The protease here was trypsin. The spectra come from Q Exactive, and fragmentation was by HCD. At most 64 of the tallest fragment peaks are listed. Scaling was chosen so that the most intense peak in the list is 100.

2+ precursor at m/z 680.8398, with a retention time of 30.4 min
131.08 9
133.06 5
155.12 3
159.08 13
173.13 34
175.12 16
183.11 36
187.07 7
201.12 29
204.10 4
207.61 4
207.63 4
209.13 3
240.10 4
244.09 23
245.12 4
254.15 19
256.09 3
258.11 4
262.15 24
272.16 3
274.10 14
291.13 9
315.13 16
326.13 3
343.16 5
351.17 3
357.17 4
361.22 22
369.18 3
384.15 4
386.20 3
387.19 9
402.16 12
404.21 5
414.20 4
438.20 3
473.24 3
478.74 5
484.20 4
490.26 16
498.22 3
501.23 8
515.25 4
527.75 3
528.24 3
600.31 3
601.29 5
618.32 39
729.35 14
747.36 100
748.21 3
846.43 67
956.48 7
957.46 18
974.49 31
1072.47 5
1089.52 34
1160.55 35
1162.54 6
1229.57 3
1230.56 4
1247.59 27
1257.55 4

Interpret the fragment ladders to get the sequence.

Precursor m/z 680.8398 at 2+ works out to 1359.665 Da neutral mass.

y series, read from the C-terminus, beginning at water plus a proton (19.018):
y1 175.12: +156.10 = R
y2 262.15: +87.03 = S
y3 361.22: +99.07 = V
y4 490.26: +129.04 = E
y5 618.32: +128.06 = Q
y6 747.36: +129.04 = E
y7 846.43: +99.07 = V
y8 974.49: +128.06 = Q
y9 1089.52: +115.03 = D
y10 1160.55: +71.03 = A
y11 1247.59: +87.04 = S
Difference between MH+ and the last y ion: 113.08 = L/I

b ladder as read from the N-terminus, with a proton (1.007) as the base:
b2 201.12: +200.11 = a gap (could be L/I + S, or T + V, in either order)
b3 272.16: +71.04 = A
b4 387.19: +115.03 = D
b5 515.25: +128.06 = Q

Assigned peptide ISADQVEQEVSR, theoretical mass 1359.663 Da. The mass differences alone cannot distinguish L from I.

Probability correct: 99%
Annotated peaks:
y1	175.12
y2	262.15
y3	361.22
y4	490.26
y5	618.32
y6	747.36
y7	846.43
y8	974.49
y9	1089.52
y10	1160.55
y11	1247.59
b2	201.12
b3	272.16
b4	387.19
b5	515.25
y2-NH3	245.12
y4-NH3	473.24
y5-H2O	600.31
y5-NH3	601.29
y6-H2O	729.35
y8-H2O	956.48
y8-NH3	957.46
y8-H2O 2+	478.74
y11-H2O	1229.57
y11-NH3	1230.56
b2-H2O	183.11
b3-H2O	254.15
b4-H2O	369.18
b5-NH3	498.22
a2	173.13
internal SA-CO	131.08
internal SA	159.08
internal AD	187.07
internal EQ-H2O	240.10
internal DQ	244.09
internal SAD-H2O	256.09
internal EQ	258.11
internal SAD	274.10
internal ADQ	315.13
internal DQV	343.16
internal QVE	357.17
internal SADQ	402.16
internal ADQV	414.20